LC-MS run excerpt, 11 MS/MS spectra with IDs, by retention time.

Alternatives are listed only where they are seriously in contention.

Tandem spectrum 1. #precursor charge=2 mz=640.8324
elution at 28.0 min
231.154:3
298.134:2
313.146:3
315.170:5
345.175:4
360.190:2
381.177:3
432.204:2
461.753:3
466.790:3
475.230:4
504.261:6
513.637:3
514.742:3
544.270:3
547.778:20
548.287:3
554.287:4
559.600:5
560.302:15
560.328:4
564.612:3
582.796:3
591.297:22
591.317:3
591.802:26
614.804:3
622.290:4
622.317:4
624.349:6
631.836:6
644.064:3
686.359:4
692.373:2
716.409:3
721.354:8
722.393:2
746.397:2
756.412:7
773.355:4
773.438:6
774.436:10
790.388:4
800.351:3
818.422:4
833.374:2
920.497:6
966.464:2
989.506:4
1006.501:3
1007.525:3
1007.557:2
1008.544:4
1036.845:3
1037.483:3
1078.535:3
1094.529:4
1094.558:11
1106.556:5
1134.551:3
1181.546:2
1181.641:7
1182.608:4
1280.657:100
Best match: VSSSFGRPTSGAK (very high, 99%)
Calculated mass: 1279.6521 Da; Intensity explained: 64%; Cleavages seen: 10 of 12; Measured neutral mass: 1279.650 Da
Peak assignments:
y4-NH3: 345.175
y10(2+): 504.261
y11(2+): 547.778
y6: 560.302
y12-NH3(2+): 582.796
y12(2+): 591.297
y12(2+)+i: 591.802
parent-H2O(2+): 631.836
y7: 716.409
b7: 721.354
y8-NH3: 756.412
y8: 773.438
b8: 818.422
y9: 920.497
y10-H2O: 989.506
b10: 1006.501
y10: 1007.525
y11: 1094.558
a12: 1106.556
b12: 1134.551
parent: 1280.657

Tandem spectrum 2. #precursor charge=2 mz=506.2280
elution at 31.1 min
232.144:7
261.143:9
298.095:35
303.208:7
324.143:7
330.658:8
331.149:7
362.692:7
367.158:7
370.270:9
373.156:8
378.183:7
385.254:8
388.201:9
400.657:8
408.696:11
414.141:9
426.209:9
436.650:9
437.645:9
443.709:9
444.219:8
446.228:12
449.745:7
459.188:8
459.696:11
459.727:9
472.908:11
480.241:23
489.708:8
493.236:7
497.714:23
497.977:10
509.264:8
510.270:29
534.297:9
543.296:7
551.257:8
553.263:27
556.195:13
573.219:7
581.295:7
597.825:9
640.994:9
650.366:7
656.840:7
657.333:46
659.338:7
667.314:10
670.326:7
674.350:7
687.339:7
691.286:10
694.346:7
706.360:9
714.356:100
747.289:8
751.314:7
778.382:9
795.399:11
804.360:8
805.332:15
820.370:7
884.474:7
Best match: C[Carbamidomethyl]HGFAYTR (very high, 99%)
Calculated mass: 1010.4392 Da; Intensity explained: 33%; Cleavages seen: 5 of 7; Measured neutral mass: 1010.441 Da
Peak assignments:
b2: 298.095
y7(2+): 426.209
y4-NH3: 493.236
parent-NH3(2+): 497.714
y4: 510.270
b5: 573.219
y5: 657.333
y6: 714.356

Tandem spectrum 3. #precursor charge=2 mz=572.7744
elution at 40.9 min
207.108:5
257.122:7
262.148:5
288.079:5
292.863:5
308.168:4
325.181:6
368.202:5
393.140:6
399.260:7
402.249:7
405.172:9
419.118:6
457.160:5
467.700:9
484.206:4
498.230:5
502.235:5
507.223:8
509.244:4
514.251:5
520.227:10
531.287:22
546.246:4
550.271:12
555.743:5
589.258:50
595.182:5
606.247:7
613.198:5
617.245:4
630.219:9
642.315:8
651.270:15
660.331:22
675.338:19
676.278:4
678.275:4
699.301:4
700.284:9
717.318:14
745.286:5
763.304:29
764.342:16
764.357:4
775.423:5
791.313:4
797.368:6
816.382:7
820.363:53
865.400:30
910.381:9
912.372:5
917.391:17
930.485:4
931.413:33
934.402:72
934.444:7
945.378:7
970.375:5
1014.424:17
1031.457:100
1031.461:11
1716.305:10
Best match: LPNC[Carbamidomethyl]EELNR (very high, 99%)
Calculated mass: 1143.5343 Da; Intensity explained: 43%; Cleavages seen: 6 of 8; Measured neutral mass: 1143.534 Da
Peak assignments:
b3: 325.181
y3: 402.249
y7(2+): 467.700
y8-H2O(2+): 507.223
y4: 531.287
int(PNC[Carbamidomethyl]EE): 630.219
y5-H2O: 642.315
y5: 660.331
y6: 820.363
y7-NH3: 917.391
y7: 934.402
y8-NH3: 1014.424
y8: 1031.457
Likely also present: VIDVQPDDSR/2 at m/z 572.28, with y2 262.148, y5 589.258, y6 717.318, y7 816.382, y8 931.413

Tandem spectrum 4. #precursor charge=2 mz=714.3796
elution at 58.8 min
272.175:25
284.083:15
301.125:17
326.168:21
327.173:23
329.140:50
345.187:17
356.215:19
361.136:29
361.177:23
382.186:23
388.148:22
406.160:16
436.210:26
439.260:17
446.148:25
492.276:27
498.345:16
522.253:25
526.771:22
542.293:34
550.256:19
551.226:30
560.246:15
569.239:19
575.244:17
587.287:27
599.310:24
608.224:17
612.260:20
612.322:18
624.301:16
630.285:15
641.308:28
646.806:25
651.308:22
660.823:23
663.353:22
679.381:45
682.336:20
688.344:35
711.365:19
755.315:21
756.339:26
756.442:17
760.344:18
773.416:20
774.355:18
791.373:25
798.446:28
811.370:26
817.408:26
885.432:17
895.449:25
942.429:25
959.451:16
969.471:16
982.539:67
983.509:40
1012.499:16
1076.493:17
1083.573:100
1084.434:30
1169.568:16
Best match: SSAVTPSDQGLLPR (high, 90%)
Calculated mass: 1426.7416 Da; Intensity explained: 17%; Cleavages seen: 5 of 13; Measured neutral mass: 1426.745 Da
Peak assignments:
y2: 272.175
y4: 498.345
y10(2+): 542.293
y7: 798.446
y9: 982.539
y10: 1083.573

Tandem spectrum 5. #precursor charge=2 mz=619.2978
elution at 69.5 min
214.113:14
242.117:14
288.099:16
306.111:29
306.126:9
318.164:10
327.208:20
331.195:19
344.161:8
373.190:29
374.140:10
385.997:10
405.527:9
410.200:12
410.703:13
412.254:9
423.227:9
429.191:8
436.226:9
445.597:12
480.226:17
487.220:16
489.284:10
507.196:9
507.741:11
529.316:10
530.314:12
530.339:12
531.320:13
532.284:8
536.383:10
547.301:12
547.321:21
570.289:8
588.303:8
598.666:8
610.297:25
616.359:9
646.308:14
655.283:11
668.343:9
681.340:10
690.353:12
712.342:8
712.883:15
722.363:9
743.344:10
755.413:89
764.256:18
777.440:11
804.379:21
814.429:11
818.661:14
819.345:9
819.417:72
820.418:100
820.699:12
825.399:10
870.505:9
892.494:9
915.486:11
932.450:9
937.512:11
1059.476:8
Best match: GM[Oxidation]TIPELM[Oxidation]WK (high, 90%)
Calculated mass: 1236.5883 Da; Intensity explained: 18%; Cleavages seen: 4 of 9; Measured neutral mass: 1236.581 Da
Peak assignments:
b3-H2O: 288.099
b3: 306.111
y6(2+): 410.200
y3: 480.226
parent-H2O(2+): 610.297
y5: 722.363
y6: 819.417

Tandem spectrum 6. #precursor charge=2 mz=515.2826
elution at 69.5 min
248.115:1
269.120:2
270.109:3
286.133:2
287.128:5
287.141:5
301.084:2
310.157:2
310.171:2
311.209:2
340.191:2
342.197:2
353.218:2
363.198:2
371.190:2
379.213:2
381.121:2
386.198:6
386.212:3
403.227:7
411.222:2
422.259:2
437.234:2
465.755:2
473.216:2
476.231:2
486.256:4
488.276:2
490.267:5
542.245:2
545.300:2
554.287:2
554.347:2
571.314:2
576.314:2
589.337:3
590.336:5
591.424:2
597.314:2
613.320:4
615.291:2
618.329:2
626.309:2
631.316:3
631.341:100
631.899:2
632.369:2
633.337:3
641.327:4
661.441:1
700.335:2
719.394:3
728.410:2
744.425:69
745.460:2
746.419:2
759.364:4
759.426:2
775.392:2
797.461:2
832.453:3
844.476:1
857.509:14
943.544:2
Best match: GDIIDIVER (very high, 99%)
Calculated mass: 1028.5502 Da; Intensity explained: 59%; Cleavages seen: 4 of 8; Measured neutral mass: 1028.551 Da
Peak assignments:
y3-NH3: 386.198
y3: 403.227
y5-H2O: 613.320
y5: 631.341
y6: 744.425
y7: 857.509

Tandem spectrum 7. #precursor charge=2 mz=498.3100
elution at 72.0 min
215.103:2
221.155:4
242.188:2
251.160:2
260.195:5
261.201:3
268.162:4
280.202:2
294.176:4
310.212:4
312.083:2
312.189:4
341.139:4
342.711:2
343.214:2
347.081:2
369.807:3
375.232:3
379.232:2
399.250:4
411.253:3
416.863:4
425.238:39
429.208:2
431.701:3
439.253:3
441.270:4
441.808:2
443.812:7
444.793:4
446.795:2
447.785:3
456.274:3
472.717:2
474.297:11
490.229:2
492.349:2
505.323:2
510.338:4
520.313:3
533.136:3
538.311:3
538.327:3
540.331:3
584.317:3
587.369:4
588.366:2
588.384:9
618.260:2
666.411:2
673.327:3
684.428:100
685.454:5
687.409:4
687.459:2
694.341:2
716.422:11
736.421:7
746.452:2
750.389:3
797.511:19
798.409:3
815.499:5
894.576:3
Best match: TPLPIVDLK (very high, 99%)
Calculated mass: 994.6063 Da; Intensity explained: 58%; Cleavages seen: 6 of 8; Measured neutral mass: 994.605 Da
Peak assignments:
int(VD): 215.103
y2-H2O: 242.188
y2: 260.195
b3-H2O: 294.176
int(PIV): 310.212
b3: 312.189
int(PIVD): 425.238
int(IVDL): 441.270
y8(2+): 447.785
y4-H2O: 456.274
y4: 474.297
y5: 587.369
y6-H2O: 666.411
y6: 684.428
b7: 736.421
y7: 797.511
y8: 894.576

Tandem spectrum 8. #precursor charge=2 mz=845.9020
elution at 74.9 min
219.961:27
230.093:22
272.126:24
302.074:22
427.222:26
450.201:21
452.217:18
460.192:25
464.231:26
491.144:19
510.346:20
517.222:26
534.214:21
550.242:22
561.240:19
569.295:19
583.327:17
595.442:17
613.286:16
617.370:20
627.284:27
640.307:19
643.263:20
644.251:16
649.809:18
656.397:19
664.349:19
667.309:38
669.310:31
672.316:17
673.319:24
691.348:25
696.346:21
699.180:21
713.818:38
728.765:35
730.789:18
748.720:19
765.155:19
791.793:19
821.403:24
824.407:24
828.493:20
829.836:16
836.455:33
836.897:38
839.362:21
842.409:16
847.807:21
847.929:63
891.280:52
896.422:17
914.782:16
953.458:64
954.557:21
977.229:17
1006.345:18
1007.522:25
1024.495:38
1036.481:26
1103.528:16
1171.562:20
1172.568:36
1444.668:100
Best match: FVSGEFAEAISDYQK (high, 90%)
Calculated mass: 1689.7886 Da; Intensity explained: 20%; Cleavages seen: 4 of 14; Measured neutral mass: 1689.789 Da
Peak assignments:
int(AEA): 272.126
b6: 667.309
parent-H2O(2+): 836.897
y8: 953.458
y9: 1024.495
y10: 1171.562
y13: 1444.668

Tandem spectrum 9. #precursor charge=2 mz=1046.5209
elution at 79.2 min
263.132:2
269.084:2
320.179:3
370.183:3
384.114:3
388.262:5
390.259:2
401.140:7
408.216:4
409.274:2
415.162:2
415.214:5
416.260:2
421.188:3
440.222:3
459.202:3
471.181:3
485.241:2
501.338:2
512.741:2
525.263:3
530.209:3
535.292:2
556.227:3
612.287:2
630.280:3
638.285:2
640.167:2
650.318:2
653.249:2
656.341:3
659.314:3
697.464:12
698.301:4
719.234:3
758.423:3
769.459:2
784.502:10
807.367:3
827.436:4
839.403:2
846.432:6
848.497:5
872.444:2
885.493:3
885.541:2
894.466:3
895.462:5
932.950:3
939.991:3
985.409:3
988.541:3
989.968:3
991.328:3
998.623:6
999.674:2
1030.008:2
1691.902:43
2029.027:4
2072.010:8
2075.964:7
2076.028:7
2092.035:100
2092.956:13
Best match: NDGNPSTM[Oxidation]NFLTSPVIVAAK (high, 90%)
Calculated mass: 2091.0307 Da; Intensity explained: 53%; Cleavages seen: 7 of 19; Measured neutral mass: 2091.027 Da
Peak assignments:
b3-H2O: 269.084
b4-NH3: 384.114
y4: 388.262
b4: 401.140
y5: 501.338
y7: 697.464
y8: 784.502
y9: 885.541
y17-H2O(2+): 894.466
y10: 998.623
y16: 1691.902
parent: 2092.035

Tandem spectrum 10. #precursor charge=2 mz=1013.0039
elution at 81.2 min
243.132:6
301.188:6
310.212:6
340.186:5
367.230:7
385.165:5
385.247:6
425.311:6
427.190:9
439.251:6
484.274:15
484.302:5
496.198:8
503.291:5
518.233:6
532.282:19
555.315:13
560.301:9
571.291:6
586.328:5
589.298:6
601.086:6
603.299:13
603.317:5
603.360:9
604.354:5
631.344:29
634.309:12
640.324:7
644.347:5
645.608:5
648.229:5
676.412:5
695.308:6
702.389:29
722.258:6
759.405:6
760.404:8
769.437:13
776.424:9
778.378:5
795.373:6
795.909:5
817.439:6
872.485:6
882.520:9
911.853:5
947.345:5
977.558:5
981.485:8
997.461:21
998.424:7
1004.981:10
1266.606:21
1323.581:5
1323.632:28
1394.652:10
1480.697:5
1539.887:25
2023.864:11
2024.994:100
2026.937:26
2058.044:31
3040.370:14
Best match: LEAVAFAGPTAGESDFSLSR (high, 90%)
Calculated mass: 2023.9851 Da; Intensity explained: 37%; Cleavages seen: 6 of 19; Measured neutral mass: 2023.993 Da
Peak assignments:
b2: 243.132
b5: 484.274
b6: 631.344
b7: 702.389
b8: 759.405
y9: 997.461
y12: 1266.606
y13: 1323.632
y14: 1394.652
parent: 2024.994

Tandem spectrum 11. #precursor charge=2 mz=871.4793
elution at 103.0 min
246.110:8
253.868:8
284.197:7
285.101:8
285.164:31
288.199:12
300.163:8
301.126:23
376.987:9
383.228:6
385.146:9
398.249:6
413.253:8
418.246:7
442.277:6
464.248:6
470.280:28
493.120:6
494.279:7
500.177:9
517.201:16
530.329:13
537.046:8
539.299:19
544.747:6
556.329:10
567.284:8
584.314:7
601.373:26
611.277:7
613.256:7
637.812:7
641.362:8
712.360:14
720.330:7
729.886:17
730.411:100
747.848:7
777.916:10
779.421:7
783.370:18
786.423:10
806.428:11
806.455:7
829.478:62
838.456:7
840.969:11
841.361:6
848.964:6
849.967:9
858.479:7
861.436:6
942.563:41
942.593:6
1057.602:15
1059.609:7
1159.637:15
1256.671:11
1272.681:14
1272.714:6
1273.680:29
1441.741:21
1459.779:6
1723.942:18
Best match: GLIWNTDLVEALELR (very high, 99%)
Calculated mass: 1740.9410 Da; Intensity explained: 50%; Cleavages seen: 11 of 14; Measured neutral mass: 1740.944 Da
Peak assignments:
b3: 284.197
y2: 288.199
int(LIW): 413.253
b4: 470.280
int(WNTD): 517.201
y4: 530.329
b5-NH3: 567.284
b5: 584.314
y5: 601.373
y12(2+): 729.886
y6: 730.411
y13-NH3(2+): 777.916
b7-NH3: 783.370
y13(2+): 786.423
y7: 829.478
y8: 942.563
y9: 1057.602
y11: 1272.681
y12-NH3: 1441.741

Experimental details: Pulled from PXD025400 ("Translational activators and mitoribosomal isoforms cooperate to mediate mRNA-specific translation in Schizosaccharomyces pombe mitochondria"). Sample from Schizosaccharomyces pombe 927. Conditions of this sample: material: mitochondria; extract: anti-cMyc immunoprecipitate. Digested with trypsin. The spectra were recorded on timsTOF Pro.